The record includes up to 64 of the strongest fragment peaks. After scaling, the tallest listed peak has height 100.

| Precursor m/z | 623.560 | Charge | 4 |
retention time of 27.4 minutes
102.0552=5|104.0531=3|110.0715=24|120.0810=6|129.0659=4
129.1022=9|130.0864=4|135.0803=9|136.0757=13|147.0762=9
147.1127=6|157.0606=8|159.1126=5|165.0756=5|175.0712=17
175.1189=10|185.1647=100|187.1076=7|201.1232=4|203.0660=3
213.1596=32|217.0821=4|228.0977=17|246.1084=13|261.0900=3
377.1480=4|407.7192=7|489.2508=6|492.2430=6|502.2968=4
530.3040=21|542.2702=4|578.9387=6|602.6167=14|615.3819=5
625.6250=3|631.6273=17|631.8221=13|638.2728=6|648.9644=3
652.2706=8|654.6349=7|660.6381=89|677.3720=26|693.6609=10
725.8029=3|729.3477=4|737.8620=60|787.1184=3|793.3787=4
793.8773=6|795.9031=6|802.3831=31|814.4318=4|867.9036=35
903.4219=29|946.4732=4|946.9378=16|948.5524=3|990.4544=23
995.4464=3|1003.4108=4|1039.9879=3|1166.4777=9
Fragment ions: {"y1": 175.1189, "y5": 530.3040, "y6": 677.3720, "y7": 814.4318, "y7^2+": 407.7192, "y8^2+": 489.2508, "y10^2+": 631.8221, "y12^2+": 737.8620, "y12^3+": 492.2430, "y13^2+": 802.3831, "y14^2+": 867.9036, "y14^3+": 578.9387, "y15^2+": 903.4219, "y15^3+": 602.6167, "y16^2+": 946.9378, "y16^3+": 631.6273, "y17^2+": 990.4544, "y17^3+": 660.6381, "y18^2+": 1039.9879, "y18^3+": 693.6609, "y12-NH3^2+": 729.3477, "y13-H2O^2+": 793.3787, "y13-NH3^2+": 793.8773, "internal SS-CO": 147.0762, "internal SS-H2O": 157.0606, "internal VS-CO": 159.1126, "internal SS": 175.0712, "internal IV-CO": 185.1647, "internal VS": 187.1076, "internal IV": 213.1596, "internal SSA-H2O": 228.0977, "internal SSA": 246.1084, "internal ME": 261.0900, "internal SSAM": 377.1480, "immonium E": 102.0552, "immonium M": 104.0531, "immonium H": 110.0715, "immonium F": 120.0810, "immonium Y": 136.0757}
Best match: NGKIVSSAMEPDREYHFGQAVR, very high
Calculated monoisotopic mass: 2490.2074 Da; Backbone bonds with an ion: 13 of 21; Species: Homo sapiens; Precursor neutral mass: 2490.211 Da; Stretches of unproven order: N1-I4, P11-D12, R13-E14, G18-V21

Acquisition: The sample was taken from Homo sapiens. The data were collected using HCD fragmentation.